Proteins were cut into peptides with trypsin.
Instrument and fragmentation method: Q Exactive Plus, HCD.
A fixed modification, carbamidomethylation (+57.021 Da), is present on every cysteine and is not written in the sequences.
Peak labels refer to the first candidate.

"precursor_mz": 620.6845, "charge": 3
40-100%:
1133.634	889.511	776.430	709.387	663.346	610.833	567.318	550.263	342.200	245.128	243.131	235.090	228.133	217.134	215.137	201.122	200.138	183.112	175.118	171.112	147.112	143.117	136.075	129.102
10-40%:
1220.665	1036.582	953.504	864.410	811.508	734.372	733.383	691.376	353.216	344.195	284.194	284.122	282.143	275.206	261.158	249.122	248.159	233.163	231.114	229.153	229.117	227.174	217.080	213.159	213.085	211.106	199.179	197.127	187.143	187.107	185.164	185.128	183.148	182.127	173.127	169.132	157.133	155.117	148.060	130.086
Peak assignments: 129.102 = y1-H2O | 130.086 = y1-NH3 | 147.112 = y1 | 187.107 = y3-NH3^2+ | 200.138 = a2 | 211.106 = b2-NH3 | 228.133 = b2 | 275.206 = y2 | 282.143 = b3-NH3 | 284.194 = int. AVL | 342.200 = int. VLE | 550.263 = y4 | 567.318 = y9^2+ | 610.833 = y10^2+ | 663.346 = y5 | 709.387 = b7-H2O | 776.430 = y6 | 889.511 = y7 | 953.504 = b9-H2O | 1036.582 = y8 | 1133.634 = y9 | 1220.665 = y10
Peptide: QVAVLESPFILLCDKK
Match probability: 0.99
Runners-up: nothing close
Modified residues: only the fixed ones; Formula: C85H142N20O24S; Calculated mass: 1859.0227 Da; Precursor error: +4.8 ppm; Intensity explained: 43%; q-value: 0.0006